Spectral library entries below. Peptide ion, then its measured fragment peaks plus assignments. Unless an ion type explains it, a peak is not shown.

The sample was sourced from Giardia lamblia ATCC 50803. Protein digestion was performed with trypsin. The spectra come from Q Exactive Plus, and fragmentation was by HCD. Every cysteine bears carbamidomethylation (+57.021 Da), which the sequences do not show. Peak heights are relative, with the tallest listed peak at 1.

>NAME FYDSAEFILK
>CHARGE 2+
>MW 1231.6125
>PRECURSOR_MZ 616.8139
mass_to_charge=86.097 I=1.00 id=imm L/I
mass_to_charge=120.081 I=0.83 id=imm F
mass_to_charge=136.076 I=0.54 id=imm Y
mass_to_charge=283.144 I=0.46 id=a2
mass_to_charge=922.486 I=0.23 id=y8
mass_to_charge=129.102 I=0.20 id=y1-18
mass_to_charge=147.113 I=0.12 id=y1
mass_to_charge=227.175 I=0.09 id=int. IL
mass_to_charge=807.460 I=0.07 id=y7
mass_to_charge=130.086 I=0.07 id=y1-17
mass_to_charge=199.180 I=0.07 id=int. IL-28
mass_to_charge=260.197 I=0.06 id=y2
mass_to_charge=311.139 I=0.05 id=b2
mass_to_charge=102.055 I=0.05 id=imm E
mass_to_charge=1085.544 I=0.05 id=y9
mass_to_charge=403.145 I=0.04 id=int. DSAE
mass_to_charge=373.279 I=0.04 id=y3
mass_to_charge=520.344 I=0.04 id=y4
mass_to_charge=88.040 I=0.03 id=imm D
Posterior probability: 0.99

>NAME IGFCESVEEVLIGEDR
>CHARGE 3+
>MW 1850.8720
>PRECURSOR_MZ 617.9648
mass_to_charge=476.209 I=1.00 id=y4
mass_to_charge=589.294 I=0.75 id=y5
mass_to_charge=702.376 I=0.52 id=y6
mass_to_charge=175.119 I=0.28 id=y1
mass_to_charge=1051.439 I=0.27 id=b9
mass_to_charge=290.145 I=0.22 id=y2
mass_to_charge=259.092 I=0.17 id=int. EE
mass_to_charge=199.180 I=0.14 id=int. LI-28
mass_to_charge=241.081 I=0.12 id=int. EE-18
mass_to_charge=922.397 I=0.11 id=b8
mass_to_charge=801.440 I=0.11 id=y7
mass_to_charge=1150.518 I=0.10 id=b10
mass_to_charge=1033.432 I=0.10 id=b9-18
mass_to_charge=295.146 I=0.06 id=y5^2
mass_to_charge=201.123 I=0.06 id=int. VE-28
mass_to_charge=419.187 I=0.06 id=y3
mass_to_charge=930.482 I=0.06 id=y8
mass_to_charge=227.175 I=0.06 id=int. LI
mass_to_charge=143.118 I=0.04 id=a2
mass_to_charge=231.097 I=0.04 id=int. EE-28
mass_to_charge=229.118 I=0.04 id=int. VE
mass_to_charge=607.260 I=0.04 id=b5
mass_to_charge=694.288 I=0.03 id=b6
Posterior probability: 0.99

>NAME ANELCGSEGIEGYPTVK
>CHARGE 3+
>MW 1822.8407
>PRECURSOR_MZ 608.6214
mass_to_charge=444.281 I=1.00 id=y4
mass_to_charge=793.408 I=0.95 id=y7
mass_to_charge=664.366 I=0.80 id=y6
mass_to_charge=136.076 I=0.39 id=imm Y
mass_to_charge=315.129 I=0.30 id=b3
mass_to_charge=186.087 I=0.25 id=b2
mass_to_charge=775.398 I=0.25 id=y7-18
mass_to_charge=143.118 I=0.24 id=int. GI-28
mass_to_charge=918.361 I=0.21 id=b9
mass_to_charge=963.515 I=0.15 id=y9
mass_to_charge=147.113 I=0.15 id=y1
mass_to_charge=426.270 I=0.15 id=y4-18
mass_to_charge=347.229 I=0.15 id=y3
mass_to_charge=169.061 I=0.15 id=b2-17
mass_to_charge=428.212 I=0.15 id=b4
mass_to_charge=246.181 I=0.13 id=y2
mass_to_charge=900.348 I=0.13 id=b9-18
mass_to_charge=171.112 I=0.13 id=int. GI
mass_to_charge=129.102 I=0.10 id=y1-18
mass_to_charge=411.187 I=0.10 id=b4-17
mass_to_charge=181.097 I=0.09 id=int. PT-18
mass_to_charge=901.337 I=0.09 id=b9-17
mass_to_charge=588.245 I=0.08 id=b5
mass_to_charge=133.043 I=0.08 id=imm C(cam)
mass_to_charge=187.071 I=0.08 id=int. EG
mass_to_charge=199.108 I=0.07 id=int. PT
mass_to_charge=215.139 I=0.07 id=int. EL-28
mass_to_charge=298.102 I=0.07 id=b3-17
mass_to_charge=243.133 I=0.07 id=int. EL
mass_to_charge=434.134 I=0.07 id=int. CGSE
mass_to_charge=244.092 I=0.07 id=int. NE
mass_to_charge=357.176 I=0.07 id=int. NEL
mass_to_charge=331.122 I=0.07 id=int. GSEG
mass_to_charge=130.087 I=0.06 id=y1-17
mass_to_charge=906.496 I=0.06 id=y8
mass_to_charge=715.274 I=0.06 id=b7-17
Posterior probability: 0.99